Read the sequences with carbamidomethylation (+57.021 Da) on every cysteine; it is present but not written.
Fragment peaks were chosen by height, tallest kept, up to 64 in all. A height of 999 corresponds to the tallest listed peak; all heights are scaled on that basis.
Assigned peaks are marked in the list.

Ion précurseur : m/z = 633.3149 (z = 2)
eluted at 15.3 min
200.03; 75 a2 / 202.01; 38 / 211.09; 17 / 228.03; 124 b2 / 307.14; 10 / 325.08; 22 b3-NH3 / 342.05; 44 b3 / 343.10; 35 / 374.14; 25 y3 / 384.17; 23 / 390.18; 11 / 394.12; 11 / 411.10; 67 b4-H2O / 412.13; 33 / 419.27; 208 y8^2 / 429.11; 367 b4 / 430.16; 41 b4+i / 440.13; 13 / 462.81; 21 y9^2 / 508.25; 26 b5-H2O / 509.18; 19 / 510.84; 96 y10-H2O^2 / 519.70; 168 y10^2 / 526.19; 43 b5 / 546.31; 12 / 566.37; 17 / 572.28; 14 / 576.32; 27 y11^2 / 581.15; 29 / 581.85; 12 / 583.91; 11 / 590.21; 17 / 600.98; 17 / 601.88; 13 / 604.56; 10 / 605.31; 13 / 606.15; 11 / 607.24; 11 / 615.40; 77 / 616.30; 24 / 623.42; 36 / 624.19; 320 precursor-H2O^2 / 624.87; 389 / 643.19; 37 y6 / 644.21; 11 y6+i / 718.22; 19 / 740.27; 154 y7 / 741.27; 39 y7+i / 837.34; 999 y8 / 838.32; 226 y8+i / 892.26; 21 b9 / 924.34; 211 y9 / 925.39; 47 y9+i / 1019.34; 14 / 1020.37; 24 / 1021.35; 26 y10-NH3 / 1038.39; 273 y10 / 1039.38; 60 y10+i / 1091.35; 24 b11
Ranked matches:
1. NINSPPPGDQAR [99%]
Chemical formula: C52H84N18O19 | Explained intensity: 79% | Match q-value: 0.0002 | Measured neutral mass: 1264.615 Da | Order not shown by the fragments: P7-D9, Q10-A11

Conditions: Synthetic tryptic peptides representing human proteins were made in pools of about 1,000 peptides and measured by LC-MS/MS. Runs differ by peptide pool and by fragmentation method (HCD, CID, ETD, EThCD), to build a spectral library for deep-learning spectrum prediction. Sample details: run type: standard; material: synthetic tryptic peptide pool. How were the spectra acquired? On Orbitrap Fusion ETD, using CID. MS2 resolution: low (0.5 m/z tolerance). The peptides are synthetic standards.